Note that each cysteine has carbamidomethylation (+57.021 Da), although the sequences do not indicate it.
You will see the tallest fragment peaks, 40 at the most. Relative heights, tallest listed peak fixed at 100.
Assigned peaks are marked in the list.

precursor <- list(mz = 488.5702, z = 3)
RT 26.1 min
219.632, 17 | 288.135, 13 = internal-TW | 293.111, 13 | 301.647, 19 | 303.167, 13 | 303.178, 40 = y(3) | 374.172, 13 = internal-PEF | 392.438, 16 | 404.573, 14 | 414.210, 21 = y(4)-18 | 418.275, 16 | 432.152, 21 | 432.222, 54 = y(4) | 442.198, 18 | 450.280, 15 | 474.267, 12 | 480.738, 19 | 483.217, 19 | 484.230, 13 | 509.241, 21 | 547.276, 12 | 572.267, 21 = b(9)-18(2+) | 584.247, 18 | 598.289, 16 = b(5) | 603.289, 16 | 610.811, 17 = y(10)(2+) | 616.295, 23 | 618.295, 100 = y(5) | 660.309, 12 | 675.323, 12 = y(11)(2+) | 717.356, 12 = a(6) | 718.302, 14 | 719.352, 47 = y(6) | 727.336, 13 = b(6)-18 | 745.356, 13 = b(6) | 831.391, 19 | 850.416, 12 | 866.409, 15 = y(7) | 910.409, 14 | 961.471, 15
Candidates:
#1 NEKPEFTWEGAR (high)
Mods: none; Theoretical neutral mass: 1462.6841 Da; Precursor error: +3.2 ppm; Explained intensity: 51%; Cleavages seen: 7 of 11; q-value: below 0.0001; Source protein: Protein phosphotransferase ChpT (chpT, Q2YQA5); Protein positions: 94-105; Order taken from the database: K3-E5, G10-R12

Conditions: Organism(s): Brucella abortus. The study characterises Mpc, a lipid transport complex with homology to the Mla and Pqi systems, in Brucella abortus, looking at its roles in envelope stress tolerance, macrophage survival and outer membrane vesicle lipid composition. This proteomics dataset is a Strep-tag pull-down of MpcA from a strain carrying chromosomal MpcA-StrepTag, used to identify its interaction partners. Digestion: trypsin. Instrument for these spectra: timsTOF Pro.